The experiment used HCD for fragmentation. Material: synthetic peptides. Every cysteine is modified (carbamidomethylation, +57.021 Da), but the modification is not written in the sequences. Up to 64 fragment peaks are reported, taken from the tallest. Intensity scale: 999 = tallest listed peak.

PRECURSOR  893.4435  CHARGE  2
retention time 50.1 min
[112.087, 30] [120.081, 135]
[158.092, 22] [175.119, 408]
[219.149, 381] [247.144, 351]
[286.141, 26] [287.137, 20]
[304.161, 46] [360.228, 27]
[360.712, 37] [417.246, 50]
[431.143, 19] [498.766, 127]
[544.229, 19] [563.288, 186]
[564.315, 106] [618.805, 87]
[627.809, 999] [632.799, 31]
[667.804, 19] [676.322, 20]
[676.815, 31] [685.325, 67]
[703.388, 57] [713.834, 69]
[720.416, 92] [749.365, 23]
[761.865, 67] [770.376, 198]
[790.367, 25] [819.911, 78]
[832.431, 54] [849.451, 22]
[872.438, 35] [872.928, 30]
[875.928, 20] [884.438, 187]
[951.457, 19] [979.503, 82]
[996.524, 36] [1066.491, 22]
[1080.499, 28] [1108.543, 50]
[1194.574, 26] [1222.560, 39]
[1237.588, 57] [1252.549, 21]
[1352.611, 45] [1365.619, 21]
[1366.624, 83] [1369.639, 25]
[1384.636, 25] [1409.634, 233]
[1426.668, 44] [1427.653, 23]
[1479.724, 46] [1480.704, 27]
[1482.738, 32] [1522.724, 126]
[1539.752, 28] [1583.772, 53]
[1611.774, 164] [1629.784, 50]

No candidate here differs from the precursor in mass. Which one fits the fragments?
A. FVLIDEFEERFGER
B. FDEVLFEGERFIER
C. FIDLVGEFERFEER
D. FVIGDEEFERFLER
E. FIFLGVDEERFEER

The peptide is FVIGDEEFERFLER (D). A count of matched b and y ions gives 11 for A, 13 for B, 5 for C, 22 for D and 5 for E.

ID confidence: almost certain, 99%
Identified fragments:
112.09	imm(R-NH3)
120.08	imm(F)
158.09	y1-NH3
175.12	y1
219.15	a2
247.14	b2
286.14	internal-IGD
287.14	y2-NH3
304.16	y2
360.23	b3
417.25	b4
431.14	internal-GDEE
498.77	y7^2+
563.29	y8^2+
564.32	y4
618.81	y9-H2O^2+
627.81	y9^2+
676.32	b11-H2O^2+
676.82	b11-NH3^2+
685.33	b11^2+
703.39	y5-NH3
713.83	y11^2+
720.42	y5
761.87	y12-NH3^2+
770.38	y12^2+
790.37	b7
819.91	y13^2+
832.43	y6-NH3
849.45	y6
884.44	p-H2O^2+
979.50	y7-NH3
996.52	y7
1108.54	y8-NH3
1237.59	y9-NH3
1352.61	b11-NH3
1369.64	b11
1409.63	y11-NH3
1426.67	y11
1482.74	b12
1522.72	y12-NH3
1539.75	y12
1583.77	a13
1611.77	b13